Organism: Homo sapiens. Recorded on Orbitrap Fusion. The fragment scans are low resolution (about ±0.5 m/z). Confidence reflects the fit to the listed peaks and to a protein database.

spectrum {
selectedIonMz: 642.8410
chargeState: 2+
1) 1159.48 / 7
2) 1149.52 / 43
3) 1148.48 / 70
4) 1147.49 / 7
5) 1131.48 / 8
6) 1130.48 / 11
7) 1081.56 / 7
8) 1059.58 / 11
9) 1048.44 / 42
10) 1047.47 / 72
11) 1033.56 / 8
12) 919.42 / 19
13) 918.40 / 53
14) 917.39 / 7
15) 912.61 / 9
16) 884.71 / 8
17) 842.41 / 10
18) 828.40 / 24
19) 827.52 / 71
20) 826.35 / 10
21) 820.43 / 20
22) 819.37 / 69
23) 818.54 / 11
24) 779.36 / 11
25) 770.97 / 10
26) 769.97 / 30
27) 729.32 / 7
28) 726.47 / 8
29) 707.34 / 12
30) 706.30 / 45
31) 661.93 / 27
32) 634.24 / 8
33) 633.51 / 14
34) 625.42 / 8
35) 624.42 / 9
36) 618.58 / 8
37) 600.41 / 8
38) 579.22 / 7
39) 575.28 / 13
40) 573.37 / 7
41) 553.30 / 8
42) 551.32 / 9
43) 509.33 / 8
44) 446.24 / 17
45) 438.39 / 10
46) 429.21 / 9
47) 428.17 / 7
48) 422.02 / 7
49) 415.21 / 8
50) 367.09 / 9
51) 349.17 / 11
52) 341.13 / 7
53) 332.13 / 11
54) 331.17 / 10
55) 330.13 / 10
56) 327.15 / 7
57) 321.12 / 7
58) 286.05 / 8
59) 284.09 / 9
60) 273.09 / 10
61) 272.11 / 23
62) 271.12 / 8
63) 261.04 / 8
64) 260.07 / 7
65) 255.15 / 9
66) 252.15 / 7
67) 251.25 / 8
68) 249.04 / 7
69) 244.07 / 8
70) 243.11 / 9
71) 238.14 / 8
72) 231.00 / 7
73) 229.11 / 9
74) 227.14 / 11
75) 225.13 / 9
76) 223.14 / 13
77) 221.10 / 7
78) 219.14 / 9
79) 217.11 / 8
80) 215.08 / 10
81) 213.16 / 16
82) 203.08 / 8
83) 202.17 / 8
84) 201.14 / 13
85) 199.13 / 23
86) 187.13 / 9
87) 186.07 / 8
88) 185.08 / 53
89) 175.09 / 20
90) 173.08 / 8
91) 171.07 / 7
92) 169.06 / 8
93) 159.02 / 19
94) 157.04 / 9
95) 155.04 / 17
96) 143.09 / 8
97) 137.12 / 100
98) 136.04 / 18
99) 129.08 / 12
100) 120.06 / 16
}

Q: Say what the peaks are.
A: 185.08 = y1, 332.13 = y2, 446.24 = y3, 575.28 = y4, 706.30 = y5, 819.37 = y6, 918.40 = y7, 1047.47 = y8, 1148.48 = y9, 238.14 = b2, 367.09 = b3, 579.22 = b5, 428.17 = y3-H2O, 429.21 = y3-NH3, 1130.48 = y9-H2O, 221.10 = b2-NH3, 349.17 = b3-H2O, 120.06 = imm F, 707.34 = y5 isotope, 820.43 = y6 isotope, 919.42 = y7 isotope, 1048.44 = y8 isotope, 1149.52 = y9 isotope

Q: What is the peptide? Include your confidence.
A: K[+8.0142]TEVLMENFR[+10.0083] (confidence 99%)

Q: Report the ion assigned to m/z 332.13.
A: m/z 332.13 is identified as y2, representing the last 2 residues (FR), charge 1+.

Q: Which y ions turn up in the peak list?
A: y1, y2, y3, y4, y5, y6, y7, y8 and y9.

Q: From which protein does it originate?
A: RuvB-like 1 (RUVBL1, Q9Y265), residues 108 to 117.

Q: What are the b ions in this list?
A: b2, b3 and b5.